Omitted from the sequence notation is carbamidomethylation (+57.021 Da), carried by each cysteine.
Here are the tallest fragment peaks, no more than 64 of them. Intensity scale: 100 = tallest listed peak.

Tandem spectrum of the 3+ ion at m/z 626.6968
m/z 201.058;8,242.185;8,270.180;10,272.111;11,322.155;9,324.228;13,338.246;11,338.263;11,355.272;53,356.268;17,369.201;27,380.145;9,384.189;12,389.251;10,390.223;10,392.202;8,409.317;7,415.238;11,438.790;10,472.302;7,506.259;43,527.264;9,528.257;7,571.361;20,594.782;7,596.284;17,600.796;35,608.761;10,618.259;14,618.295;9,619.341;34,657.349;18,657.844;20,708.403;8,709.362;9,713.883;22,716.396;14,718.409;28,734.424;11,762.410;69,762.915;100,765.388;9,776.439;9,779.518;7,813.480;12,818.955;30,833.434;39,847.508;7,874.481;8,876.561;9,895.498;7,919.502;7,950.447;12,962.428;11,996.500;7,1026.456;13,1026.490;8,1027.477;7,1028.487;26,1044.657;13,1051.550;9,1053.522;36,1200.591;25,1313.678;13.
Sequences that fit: {"LKIPLIFGYDVIHGHR": "99%"}
Modified residues: none
Molecular formula: C90H140N24O20
Monoisotopic mass: 1877.0676 Da
Error: +0.5 ppm
Matched intensity: 58%
Neutral mass: 1877.069 Da
Fragment annotation:
- 762.915: y13++ isotope
- 762.410: y13++
- 355.272: b3
- 506.259: y4
- 833.434: y7
- 1053.522: y9
- 600.796: y10++
- 619.341: y5
- 818.955: y14++
- 718.409: y6
- 369.201: y3
- 1200.591: y10
- 713.883: y12++
- 657.349: y11++
- 324.228: int(IPL)
- 1313.678: y11
- 338.246: b3-NH3
- 527.264: y9++
- 242.185: b2
- 874.481: y15-NH3++
- 996.500: y8

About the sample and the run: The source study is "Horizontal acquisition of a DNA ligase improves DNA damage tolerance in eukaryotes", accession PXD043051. Material from Adineta vaga was analysed. The sample: material: whole animal soluble protein extract. The sample was digested using trypsin. Measured on timsTOF Pro.